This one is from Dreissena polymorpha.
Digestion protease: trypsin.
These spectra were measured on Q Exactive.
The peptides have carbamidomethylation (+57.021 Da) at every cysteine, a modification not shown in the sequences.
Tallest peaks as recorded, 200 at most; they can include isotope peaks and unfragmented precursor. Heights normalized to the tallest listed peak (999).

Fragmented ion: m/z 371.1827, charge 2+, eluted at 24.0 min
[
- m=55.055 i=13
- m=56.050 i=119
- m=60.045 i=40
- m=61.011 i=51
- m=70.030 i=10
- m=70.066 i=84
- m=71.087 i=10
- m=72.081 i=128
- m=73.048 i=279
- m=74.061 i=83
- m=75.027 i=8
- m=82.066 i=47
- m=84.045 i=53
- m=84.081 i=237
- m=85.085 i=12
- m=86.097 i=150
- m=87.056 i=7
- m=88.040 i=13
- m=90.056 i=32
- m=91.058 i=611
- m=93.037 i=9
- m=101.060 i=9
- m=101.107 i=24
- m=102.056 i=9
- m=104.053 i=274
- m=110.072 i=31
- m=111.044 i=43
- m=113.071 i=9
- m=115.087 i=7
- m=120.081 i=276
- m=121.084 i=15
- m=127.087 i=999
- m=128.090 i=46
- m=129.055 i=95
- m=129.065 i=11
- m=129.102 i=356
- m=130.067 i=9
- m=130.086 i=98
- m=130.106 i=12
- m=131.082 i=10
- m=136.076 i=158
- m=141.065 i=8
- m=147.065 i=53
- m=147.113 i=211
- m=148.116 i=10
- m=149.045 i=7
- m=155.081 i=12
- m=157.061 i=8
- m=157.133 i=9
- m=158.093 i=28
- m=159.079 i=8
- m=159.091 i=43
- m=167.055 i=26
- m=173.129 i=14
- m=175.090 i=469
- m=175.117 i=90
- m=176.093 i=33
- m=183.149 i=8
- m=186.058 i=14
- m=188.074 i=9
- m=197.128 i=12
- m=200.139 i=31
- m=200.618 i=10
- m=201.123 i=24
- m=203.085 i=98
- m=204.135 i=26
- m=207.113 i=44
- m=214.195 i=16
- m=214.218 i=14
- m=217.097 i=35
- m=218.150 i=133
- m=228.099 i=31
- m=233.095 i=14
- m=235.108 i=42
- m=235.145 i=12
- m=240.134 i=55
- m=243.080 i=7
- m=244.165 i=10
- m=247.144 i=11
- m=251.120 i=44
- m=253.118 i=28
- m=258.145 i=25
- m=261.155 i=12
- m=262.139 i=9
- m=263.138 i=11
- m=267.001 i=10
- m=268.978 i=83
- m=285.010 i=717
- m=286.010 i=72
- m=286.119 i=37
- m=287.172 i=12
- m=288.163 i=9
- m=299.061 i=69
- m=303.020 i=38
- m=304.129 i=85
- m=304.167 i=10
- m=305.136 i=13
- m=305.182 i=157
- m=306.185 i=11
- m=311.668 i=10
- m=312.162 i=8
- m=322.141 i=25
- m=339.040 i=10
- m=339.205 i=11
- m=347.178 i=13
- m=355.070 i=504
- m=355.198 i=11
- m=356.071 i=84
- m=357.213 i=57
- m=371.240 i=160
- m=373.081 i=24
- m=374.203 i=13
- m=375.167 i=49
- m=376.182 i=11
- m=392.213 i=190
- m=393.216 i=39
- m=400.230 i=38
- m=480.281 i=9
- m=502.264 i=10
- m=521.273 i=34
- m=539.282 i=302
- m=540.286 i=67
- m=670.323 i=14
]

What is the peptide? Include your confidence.
AMFSSAK
Conf.: 99%

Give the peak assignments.
a2 at 175.090, y1-H2O at 129.102, y5 at 539.282, imm F at 120.081, imm M at 104.053, imm K-NH3 at 84.081, y1 at 147.113, y4 at 392.213, y3 at 305.182, y2 at 218.150, b2 at 203.085, y1-NH3 at 130.086, int FSS-H2O at 304.129, y5 isotope at 540.286, imm S at 60.045, y4 isotope at 393.216, y5-H2O at 521.273, a2 isotope at 176.093, y2-H2O at 200.139, int FSS at 322.141, y2-NH3 at 201.123, imm K at 101.107, imm F isotope at 121.084, y6 at 670.323, int FSS-H2O isotope at 305.136, y4-H2O at 374.203, y3-H2O at 287.172, y1-H2O isotope at 130.106, imm K-NH3 isotope at 85.085, y3 isotope at 306.185, y1 isotope at 148.116

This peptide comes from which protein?
ADP/ATP translocase (DPMN_023716, A0A9D4RBM8), residues 104 to 110.

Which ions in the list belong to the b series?
b2.

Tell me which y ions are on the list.
y1, y2, y3, y4, y5 and y6.